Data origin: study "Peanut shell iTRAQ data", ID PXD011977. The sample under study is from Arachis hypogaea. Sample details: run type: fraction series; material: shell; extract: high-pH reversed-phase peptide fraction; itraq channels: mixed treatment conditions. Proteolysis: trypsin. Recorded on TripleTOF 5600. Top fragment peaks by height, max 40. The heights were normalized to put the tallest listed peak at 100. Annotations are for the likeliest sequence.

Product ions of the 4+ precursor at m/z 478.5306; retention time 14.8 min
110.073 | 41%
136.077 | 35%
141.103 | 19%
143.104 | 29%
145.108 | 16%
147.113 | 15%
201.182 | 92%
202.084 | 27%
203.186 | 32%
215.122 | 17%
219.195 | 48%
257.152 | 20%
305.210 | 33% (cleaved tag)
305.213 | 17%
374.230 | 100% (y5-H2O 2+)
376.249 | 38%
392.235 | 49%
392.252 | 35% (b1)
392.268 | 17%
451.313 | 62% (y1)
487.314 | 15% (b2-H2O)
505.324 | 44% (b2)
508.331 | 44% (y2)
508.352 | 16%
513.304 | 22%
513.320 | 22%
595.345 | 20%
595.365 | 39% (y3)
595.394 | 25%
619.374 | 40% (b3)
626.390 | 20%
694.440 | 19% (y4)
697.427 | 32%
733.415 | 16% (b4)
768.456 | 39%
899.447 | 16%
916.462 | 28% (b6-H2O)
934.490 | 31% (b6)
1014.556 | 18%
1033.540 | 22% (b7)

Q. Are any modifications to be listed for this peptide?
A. Yes, an iTRAQ 8-plex tag on the N-terminus and an iTRAQ 8-plex tag on K13.

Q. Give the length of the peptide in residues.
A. Residues: 13.

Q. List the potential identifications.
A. [iTRAQ8plex]-SINNSNVLAVSGK[iTRAQ8plex] [high]